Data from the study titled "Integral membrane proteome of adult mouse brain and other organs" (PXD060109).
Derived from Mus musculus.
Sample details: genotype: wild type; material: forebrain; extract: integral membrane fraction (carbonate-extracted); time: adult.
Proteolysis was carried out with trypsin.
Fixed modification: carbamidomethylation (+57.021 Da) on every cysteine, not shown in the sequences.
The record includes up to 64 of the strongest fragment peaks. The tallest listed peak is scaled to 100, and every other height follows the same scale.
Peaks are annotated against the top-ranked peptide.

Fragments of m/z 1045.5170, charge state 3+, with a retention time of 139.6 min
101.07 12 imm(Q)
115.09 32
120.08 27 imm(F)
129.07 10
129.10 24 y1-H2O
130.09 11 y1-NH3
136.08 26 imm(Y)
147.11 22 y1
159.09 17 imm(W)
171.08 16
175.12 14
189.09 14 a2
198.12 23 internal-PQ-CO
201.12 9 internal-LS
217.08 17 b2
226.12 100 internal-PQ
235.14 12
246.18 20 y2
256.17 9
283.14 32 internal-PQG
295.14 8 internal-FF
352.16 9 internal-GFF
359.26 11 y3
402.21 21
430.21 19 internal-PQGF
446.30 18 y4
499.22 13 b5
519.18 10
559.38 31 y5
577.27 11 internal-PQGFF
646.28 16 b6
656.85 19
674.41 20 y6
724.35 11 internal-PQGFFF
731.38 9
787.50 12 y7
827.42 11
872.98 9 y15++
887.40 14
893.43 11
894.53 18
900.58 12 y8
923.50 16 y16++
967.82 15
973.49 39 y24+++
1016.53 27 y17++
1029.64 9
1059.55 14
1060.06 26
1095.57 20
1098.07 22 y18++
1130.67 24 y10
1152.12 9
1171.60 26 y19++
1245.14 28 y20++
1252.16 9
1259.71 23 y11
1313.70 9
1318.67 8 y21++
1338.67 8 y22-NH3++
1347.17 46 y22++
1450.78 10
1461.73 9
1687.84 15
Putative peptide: TDPQGFFFYWTDQNKETELLDLSLVK [99%]
Modified residues: none; Chemical formula: C146H212N32O45; Error: +0.2 ppm; Cleavages seen: 19 of 25; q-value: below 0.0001